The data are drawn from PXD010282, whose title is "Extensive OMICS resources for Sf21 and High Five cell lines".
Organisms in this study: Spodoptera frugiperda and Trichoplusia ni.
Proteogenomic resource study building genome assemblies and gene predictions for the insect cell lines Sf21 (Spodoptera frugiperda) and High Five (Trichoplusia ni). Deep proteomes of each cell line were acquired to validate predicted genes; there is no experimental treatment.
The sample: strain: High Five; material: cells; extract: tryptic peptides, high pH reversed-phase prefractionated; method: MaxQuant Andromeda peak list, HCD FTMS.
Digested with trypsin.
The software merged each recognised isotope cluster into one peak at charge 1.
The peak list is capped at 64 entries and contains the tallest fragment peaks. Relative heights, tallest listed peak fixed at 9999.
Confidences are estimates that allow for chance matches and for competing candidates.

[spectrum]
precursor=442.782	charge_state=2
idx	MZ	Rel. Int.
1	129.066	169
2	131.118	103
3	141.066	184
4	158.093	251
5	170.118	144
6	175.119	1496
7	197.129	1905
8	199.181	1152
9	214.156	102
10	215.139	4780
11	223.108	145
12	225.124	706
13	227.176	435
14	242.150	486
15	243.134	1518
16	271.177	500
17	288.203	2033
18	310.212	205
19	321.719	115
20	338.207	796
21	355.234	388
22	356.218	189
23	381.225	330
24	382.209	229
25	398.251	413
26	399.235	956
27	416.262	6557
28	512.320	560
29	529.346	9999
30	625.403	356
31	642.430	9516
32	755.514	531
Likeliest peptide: ELLLQLR [fairly confident]
PTMs: none
Formula: C40H73N11O11
Calculated mass: 883.5491 Da
Share of listed intensity explained: 93%
Fragment assignments: y(1) +R 175.12, y(2) +L 288.20, y(3) +Q 416.26, y(4) +L 529.35, y(5) +L 642.43, y(5)(2+) 321.72, y(6) +L 755.51, b(2) +EL 243.13, b(3) +L 356.22, y(1)-17 158.09, y(2)-17 271.18, y(3)-18 398.25, y(3)-17 399.24, y(4)-17 512.32, y(5)-17 625.40, b(2)-18 225.12, b(3)-18 338.21, a(2) 215.14, internal LL-28 199.18, internal LQ-28 214.16, internal LL 227.18, internal LQ 242.15, internal LLQ 355.23